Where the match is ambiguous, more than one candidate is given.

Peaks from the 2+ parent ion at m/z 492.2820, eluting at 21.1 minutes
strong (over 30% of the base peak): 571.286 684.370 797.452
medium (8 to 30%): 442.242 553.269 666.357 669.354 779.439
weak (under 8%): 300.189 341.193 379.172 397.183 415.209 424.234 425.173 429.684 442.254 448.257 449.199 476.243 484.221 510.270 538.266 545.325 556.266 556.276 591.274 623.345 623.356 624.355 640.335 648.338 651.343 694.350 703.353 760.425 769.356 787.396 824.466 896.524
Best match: SVLIETGHK
Confidence: 99%
Alternatives: none found
Mods: none
Precursor mass error: +4.8 ppm
Explained intensity: 77%
Bond coverage: 6 of 8
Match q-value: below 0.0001
From protein: Methionine--tRNA ligase (metG, A0A3M7LAG3)
Position in protein: 520-528
Taxon: Chryseobacterium nematophagum
Stretches of unproven order: G7-K9
Fragment assignments: 300.189 = b3; 341.193 = y3; 424.234 = y4-H2O; 442.242 = y4; 553.269 = y5-H2O; 571.286 = y5; 666.357 = y6-H2O; 684.370 = y6; 779.439 = y7-H2O; 797.452 = y7; 896.524 = y8

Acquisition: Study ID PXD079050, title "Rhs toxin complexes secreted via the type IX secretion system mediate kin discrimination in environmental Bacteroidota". The origin of the sample is Chryseobacterium nematophagum. The peptides come from proteins digested with trypsin. Acquired on timsTOF HT.